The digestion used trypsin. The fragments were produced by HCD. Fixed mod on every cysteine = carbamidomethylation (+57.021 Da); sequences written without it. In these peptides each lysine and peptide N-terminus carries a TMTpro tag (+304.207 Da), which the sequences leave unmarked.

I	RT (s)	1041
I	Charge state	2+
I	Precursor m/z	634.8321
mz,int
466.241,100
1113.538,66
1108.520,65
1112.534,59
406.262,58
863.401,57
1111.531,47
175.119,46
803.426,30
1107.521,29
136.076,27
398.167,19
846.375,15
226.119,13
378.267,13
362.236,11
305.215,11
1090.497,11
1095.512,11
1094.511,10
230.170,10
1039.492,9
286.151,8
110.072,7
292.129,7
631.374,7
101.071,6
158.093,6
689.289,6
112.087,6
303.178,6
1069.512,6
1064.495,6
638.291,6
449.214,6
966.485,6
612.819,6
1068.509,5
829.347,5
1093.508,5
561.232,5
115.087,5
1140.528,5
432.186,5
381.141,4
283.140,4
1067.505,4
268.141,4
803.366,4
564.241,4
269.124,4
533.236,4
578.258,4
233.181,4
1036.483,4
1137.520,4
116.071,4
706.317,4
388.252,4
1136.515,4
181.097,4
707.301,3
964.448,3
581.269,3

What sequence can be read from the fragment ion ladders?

In neutral form, the 2+ precursor at m/z 634.8321 has a mass of 1267.650 Da.

y ladder (C-terminus first), start = water + proton (19.018):
y1 175.119: +156.101 = R
y2 303.178: +128.059 = Q
y3 466.241: +163.063 = Y
y4 581.269: +115.028 = D
y5 638.291: +57.022 = G
y7 863.401: +225.110 = a gap (could be P + Q, in either order)
Intact peptide (MH+) less the final y ion: 405.26 = T with the terminal +304.21

b ladder from the N-terminus, baseline proton = 1.007:
b1 406.262: +405.255 = T with the terminal +304.21
b3 631.374: +225.112 = a gap (could be P + Q, in either order)
b5 803.426: +172.052 = a gap (could be D + G, in either order)
b6 966.485: +163.059 = Y
The last b ion falls 284.16 short of MH+ minus water, which corresponds to a gap (could be Q + R, in either order)

These singly charged ions give only part of the sequence: T[225.112]GDYQR.

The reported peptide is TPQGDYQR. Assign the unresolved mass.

- PQ: calculated 225.111, observed 225.112
Whole peptide: calculated 1267.648 Da, measured 1267.650.

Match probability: 99%
Labelled peaks:
Q immonium 101.071
R-NH3 immonium 112.087
Y immonium 136.076
y1-NH3 158.093
y1 175.119
internal-PQ 226.119
internal-PQG 283.140
y2-NH3 286.151
internal-YQ 292.129
y2 303.178
tag ion 305.215
a1 378.267
internal-PQGD 398.167
b1 406.262
y3-NH3 449.214
y3 466.241
internal-PQGDY 561.232
y4-NH3 564.241
y4 581.269
b3 631.374
y5 638.291
internal-PQGDYQ 689.289
b5 803.426
y7-NH3 846.375
y7 863.401
b6 966.485